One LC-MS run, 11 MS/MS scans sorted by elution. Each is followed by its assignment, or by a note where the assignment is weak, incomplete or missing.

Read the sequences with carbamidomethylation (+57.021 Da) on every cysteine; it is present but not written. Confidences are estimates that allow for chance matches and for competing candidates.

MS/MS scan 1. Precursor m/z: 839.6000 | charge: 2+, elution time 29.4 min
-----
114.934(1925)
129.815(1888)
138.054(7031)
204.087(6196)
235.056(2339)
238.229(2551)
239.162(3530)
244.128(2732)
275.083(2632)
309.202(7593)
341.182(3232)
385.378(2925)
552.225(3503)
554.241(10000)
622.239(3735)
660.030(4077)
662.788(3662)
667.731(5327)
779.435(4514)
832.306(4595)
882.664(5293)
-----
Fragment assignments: nothing assigned
Match: no confident match
Observed mass: 1677.185 Da

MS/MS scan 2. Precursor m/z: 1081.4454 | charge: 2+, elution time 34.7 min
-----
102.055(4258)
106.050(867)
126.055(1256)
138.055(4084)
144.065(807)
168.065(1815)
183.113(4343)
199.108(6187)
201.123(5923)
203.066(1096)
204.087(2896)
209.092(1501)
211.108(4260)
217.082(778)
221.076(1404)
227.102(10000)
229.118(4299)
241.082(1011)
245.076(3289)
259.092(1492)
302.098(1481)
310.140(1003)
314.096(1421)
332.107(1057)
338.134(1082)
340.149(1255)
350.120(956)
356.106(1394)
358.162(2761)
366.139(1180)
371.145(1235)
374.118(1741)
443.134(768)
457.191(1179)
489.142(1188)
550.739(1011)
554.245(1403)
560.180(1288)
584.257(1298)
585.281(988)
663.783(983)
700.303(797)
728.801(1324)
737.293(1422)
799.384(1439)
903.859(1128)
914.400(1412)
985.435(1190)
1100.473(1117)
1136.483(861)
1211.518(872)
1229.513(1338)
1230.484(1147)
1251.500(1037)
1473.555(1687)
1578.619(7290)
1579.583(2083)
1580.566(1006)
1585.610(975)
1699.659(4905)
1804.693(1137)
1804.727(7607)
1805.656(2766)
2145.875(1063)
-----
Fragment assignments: 102.055 -> a1+; 106.050 -> y1+; 201.123 -> a2+; 203.066 -> y2-H2O+; 211.108 -> b2-H2O+; 221.076 -> y2+; 229.118 -> b2+; 302.098 -> internal-DAD; 332.107 -> y3-H2O+; 340.149 -> b3-H2O+; 350.120 -> y3+; 356.106 -> internal-DEE-H2O; 358.162 -> b3+; 374.118 -> internal-DEE; 457.191 -> internal-EPTE; 554.245 -> internal-PEPTE; 584.257 -> b5+; 1251.500 -> y11+; 1578.619 -> y14+; 1804.727 -> y16+
Match: EVEPEPTEEKDVDADEEDS (0.90)
Theoretical neutral mass: 2160.8706 Da | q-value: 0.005 | From protein: Eukaryotic translation initiation factor 2 subunit 2 (Eif2s2, Q99L45) | Position in protein: 43-61 | Organism: Mus musculus | Observed mass: 2160.876 Da

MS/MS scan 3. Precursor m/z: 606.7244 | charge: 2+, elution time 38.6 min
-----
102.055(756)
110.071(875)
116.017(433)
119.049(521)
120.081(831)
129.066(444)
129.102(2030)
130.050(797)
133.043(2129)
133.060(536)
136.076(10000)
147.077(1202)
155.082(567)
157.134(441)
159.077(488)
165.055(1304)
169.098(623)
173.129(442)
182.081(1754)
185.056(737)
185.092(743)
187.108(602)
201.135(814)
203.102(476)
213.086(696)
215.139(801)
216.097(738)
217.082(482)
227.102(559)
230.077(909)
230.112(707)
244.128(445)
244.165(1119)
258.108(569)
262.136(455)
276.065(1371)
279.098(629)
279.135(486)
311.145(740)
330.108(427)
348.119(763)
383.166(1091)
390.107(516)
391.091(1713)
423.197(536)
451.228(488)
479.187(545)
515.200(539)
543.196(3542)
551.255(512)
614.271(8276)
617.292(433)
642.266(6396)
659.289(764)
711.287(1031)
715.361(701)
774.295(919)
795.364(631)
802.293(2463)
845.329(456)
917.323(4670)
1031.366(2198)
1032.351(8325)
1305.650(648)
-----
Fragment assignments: 133.043 -> imm C(cam); 136.076 -> imm Y; 182.081 -> y1+; 279.098 -> y2-NH3+; 383.166 -> b3+; 390.107 -> internal-CDN; 515.200 -> a4+; 543.196 -> b4+; 614.271 -> a5+; 642.266 -> b5+; 802.293 -> b6+; 917.323 -> b7+; 1031.366 -> b8+
Match: (-17.03)-QRDCVCDNY (0.95)
Theoretical neutral mass: 1211.4336 Da | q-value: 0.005 | From protein: Epithelial cell adhesion molecule (Epcam, Q99JW5) | Position in protein: 24-32 | Organism: Mus musculus | Observed mass: 1211.434 Da

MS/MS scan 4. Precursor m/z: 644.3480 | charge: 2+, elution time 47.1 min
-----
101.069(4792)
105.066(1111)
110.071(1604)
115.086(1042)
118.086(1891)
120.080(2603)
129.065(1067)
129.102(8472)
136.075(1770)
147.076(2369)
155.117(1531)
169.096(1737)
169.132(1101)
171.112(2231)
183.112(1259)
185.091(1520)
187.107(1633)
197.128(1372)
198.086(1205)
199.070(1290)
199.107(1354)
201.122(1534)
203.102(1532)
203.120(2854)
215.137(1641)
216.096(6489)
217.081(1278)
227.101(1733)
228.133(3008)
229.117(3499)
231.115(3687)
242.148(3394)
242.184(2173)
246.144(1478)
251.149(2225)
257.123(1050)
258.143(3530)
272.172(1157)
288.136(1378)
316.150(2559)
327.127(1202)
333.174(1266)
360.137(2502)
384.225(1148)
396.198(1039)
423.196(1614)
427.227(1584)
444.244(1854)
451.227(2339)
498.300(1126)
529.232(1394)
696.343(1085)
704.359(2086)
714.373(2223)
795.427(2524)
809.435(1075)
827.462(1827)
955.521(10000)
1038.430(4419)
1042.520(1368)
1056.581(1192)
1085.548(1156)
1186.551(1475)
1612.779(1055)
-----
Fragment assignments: 101.069 -> imm Q; 118.086 -> y1+; 228.133 -> y2-H2O+; 229.117 -> y2-NH3+; 242.184 -> b2+; 246.144 -> y2+; 316.150 -> y3-NH3+; 333.174 -> y3+; 498.300 -> b4+; 714.373 -> b6+; 827.462 -> b7+; 955.521 -> b8+
Match: LKQQSELQSQV (0.99)
Theoretical neutral mass: 1286.6830 Da | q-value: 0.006 | Observed mass: 1286.681 Da

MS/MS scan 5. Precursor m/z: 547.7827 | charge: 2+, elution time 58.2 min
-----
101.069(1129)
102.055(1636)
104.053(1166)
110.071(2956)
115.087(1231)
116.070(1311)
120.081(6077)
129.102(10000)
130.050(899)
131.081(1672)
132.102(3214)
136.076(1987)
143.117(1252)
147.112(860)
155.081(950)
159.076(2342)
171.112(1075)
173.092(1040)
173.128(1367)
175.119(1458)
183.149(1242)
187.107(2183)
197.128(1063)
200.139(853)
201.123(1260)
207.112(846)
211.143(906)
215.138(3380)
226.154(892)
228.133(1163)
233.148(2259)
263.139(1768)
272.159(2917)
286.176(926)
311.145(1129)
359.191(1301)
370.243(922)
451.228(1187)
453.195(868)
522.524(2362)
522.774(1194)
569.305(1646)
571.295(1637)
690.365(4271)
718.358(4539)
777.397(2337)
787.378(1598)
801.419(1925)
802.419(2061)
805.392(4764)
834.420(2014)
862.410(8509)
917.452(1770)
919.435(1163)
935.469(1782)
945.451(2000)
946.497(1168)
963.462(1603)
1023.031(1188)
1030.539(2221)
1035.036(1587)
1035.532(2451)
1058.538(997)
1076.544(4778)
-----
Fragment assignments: 120.081 -> imm F; 132.102 -> y1+; 215.138 -> y2-H2O+; 233.148 -> y2+; 272.159 -> y3-H2O+; 359.191 -> y4-H2O+; 571.295 -> b7+; 690.365 -> a8+; 718.358 -> b8+; 777.397 -> a9+; 787.378 -> b9-H2O+; 805.392 -> b9+; 834.420 -> a10+; 862.410 -> b10+; 935.469 -> a11+; 945.451 -> b11-H2O+; 963.462 -> b11+
Match: GGVRGGSFSGTL (0.90)
Theoretical neutral mass: 1093.5516 Da | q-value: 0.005 | From protein: Keratin, type I cytoskeletal 19 (Krt19, P19001) | Position in protein: 61-72 | Organism: Mus musculus | Observed mass: 1093.551 Da

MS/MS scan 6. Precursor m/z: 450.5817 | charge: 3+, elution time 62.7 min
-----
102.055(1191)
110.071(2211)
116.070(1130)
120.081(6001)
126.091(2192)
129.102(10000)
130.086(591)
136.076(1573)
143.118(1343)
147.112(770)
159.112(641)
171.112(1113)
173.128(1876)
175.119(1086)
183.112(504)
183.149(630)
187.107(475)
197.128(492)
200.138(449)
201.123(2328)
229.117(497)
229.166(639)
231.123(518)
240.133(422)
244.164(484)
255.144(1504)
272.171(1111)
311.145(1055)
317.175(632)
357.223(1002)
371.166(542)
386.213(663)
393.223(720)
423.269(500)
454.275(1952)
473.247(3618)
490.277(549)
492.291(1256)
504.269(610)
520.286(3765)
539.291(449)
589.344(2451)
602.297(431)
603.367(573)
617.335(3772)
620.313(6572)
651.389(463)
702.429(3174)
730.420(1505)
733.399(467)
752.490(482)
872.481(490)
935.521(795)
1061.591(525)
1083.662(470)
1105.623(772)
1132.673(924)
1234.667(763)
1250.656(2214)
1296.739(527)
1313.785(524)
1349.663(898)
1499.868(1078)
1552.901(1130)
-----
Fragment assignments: 120.081 -> imm F; 136.076 -> imm Y; 173.128 -> a2+; 175.119 -> y1+; 183.112 -> b2-H2O+; 201.123 -> b2+; 255.144 -> y2-NH3+; 272.171 -> y2+; 357.223 -> b3+; 386.213 -> y3+; 473.247 -> y4+; 492.291 -> a4+; 520.286 -> b4+; 589.344 -> a5+; 602.297 -> y5-H2O+; 617.335 -> b5+; 620.313 -> y5+; 702.429 -> a6+; 730.420 -> b6+; 733.399 -> y6+; 1250.656 -> y10+
Match: VTRYPIFSNPR (0.99)
Theoretical neutral mass: 1348.7252 Da | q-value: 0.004 | From protein: Mitotic interactor and substrate of PLK1 (Misp, Q9D279) | Position in protein: 4-14 | Organism: Mus musculus | Observed mass: 1348.723 Da

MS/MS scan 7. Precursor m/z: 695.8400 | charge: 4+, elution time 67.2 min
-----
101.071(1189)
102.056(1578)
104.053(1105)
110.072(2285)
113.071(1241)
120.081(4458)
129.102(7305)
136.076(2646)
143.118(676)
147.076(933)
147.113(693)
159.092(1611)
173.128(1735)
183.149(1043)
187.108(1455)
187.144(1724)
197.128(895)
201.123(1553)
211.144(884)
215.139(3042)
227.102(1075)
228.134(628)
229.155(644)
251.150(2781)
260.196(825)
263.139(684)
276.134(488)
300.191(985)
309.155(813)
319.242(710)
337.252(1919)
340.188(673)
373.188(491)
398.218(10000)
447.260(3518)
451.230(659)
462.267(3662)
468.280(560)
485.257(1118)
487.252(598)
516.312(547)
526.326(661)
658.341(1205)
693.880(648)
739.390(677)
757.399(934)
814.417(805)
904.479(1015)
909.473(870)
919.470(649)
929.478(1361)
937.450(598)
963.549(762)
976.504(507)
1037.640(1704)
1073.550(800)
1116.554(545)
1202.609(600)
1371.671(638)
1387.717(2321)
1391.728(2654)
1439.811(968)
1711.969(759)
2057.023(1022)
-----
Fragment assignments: nothing assigned
Match: unidentified
Observed mass: 2779.331 Da

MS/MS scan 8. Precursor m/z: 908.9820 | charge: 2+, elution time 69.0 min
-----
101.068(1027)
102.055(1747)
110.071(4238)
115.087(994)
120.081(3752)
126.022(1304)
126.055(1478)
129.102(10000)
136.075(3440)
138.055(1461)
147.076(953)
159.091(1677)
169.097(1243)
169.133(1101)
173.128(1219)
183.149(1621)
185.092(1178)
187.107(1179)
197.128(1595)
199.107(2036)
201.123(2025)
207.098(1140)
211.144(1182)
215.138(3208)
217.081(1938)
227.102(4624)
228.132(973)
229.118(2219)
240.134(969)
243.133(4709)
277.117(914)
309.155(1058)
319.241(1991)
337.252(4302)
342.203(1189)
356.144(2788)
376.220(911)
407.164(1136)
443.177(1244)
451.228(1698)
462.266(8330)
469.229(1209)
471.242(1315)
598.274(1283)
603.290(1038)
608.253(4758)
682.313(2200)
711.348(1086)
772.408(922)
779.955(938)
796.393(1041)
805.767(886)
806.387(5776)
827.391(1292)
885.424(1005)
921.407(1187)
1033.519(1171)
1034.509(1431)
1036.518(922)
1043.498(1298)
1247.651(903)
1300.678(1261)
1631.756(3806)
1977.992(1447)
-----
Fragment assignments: 102.055 -> imm E; 120.081 -> imm F; 215.138 -> a2+; 243.133 -> b2+; 277.117 -> y2-H2O+; 342.203 -> b3+; 471.242 -> b4+; 608.253 -> y5+; 1033.519 -> y9+; 1247.651 -> y11+
Match: LEVEVTLSKPIPESEF (0.90)
Theoretical neutral mass: 1815.9506 Da | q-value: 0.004 | From protein: Eukaryotic translation initiation factor 4 gamma 1 (Eif4g1, Q6NZJ6) | Position in protein: 334-349 | Organism: Mus musculus | Observed mass: 1815.949 Da

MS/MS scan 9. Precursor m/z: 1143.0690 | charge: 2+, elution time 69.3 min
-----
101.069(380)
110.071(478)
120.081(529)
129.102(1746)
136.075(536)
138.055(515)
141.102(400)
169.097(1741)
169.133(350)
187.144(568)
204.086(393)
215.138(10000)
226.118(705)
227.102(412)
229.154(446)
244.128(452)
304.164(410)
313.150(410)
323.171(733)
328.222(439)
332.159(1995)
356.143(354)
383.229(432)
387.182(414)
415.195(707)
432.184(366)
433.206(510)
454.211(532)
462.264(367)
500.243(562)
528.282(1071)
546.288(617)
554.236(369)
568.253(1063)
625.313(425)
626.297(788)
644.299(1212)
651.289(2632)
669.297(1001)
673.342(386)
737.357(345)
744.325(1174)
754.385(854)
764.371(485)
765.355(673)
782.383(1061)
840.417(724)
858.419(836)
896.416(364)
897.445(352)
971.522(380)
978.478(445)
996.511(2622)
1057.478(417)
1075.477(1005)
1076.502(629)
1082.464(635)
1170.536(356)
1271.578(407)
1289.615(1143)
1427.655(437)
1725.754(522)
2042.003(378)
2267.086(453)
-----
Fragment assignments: 101.069 -> imm Q; 136.075 -> imm Y; 187.144 -> a2+; 215.138 -> b2+; 226.118 -> internal-PAG; 313.150 -> internal-PAGS; 323.171 -> internal-PPQ; 328.222 -> y3+; 332.159 -> internal-PAY; 383.229 -> b4+; 432.184 -> internal-PGYN; 454.211 -> internal-PPQM; 528.282 -> b5-H2O+; 546.288 -> b5+; 568.253 -> internal-PPQMN; 669.297 -> internal-PPQMNT; 840.417 -> b9-H2O+; 858.419 -> b9+; 996.511 -> y9+; 1289.615 -> b13+
Match: TIPAYPAGSPGYNPPQMNTLPV (0.90)
Theoretical neutral mass: 2284.1198 Da | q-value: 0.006 | From protein: Galectin-4 (Lgals4, Q8K419) | Position in protein: 164-185 | Organism: Mus musculus | Observed mass: 2284.123 Da

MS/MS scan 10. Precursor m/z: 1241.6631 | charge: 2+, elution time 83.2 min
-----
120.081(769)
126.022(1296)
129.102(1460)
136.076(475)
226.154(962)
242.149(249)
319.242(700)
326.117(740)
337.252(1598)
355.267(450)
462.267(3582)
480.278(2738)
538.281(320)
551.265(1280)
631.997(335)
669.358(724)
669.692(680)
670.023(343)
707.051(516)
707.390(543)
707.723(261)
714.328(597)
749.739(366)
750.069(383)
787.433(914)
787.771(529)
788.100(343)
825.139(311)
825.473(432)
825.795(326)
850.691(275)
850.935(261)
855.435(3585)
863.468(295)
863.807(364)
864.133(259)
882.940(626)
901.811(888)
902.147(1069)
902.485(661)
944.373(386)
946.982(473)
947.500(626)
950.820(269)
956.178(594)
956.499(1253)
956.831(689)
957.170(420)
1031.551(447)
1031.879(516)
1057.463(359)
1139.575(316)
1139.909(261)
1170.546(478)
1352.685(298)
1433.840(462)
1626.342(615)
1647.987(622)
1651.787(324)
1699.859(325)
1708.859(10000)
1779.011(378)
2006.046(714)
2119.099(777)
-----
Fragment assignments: nothing assigned
Match: not identified
Observed mass: 2481.312 Da

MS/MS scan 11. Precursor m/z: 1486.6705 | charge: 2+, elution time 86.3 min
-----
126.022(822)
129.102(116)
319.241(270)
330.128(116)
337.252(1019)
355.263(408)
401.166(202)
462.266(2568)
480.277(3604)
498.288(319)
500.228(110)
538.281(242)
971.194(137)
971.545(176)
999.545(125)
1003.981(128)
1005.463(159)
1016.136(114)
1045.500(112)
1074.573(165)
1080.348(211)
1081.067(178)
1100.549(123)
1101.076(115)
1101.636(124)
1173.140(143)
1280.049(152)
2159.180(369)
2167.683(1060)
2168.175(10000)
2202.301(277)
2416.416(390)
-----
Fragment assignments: nothing assigned
Match: unidentified
Observed mass: 2971.326 Da

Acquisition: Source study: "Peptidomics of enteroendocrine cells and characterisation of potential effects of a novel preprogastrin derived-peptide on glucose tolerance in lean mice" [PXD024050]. Sampled organism(s): Mus musculus. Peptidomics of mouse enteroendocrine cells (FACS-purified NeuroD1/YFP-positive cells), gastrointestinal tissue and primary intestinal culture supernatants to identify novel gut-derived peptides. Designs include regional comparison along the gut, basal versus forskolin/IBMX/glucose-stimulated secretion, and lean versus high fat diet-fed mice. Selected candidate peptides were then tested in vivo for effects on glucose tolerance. Keep in mind that nobody digested this sample with a protease before measuring it. Instrument: Q Exactive.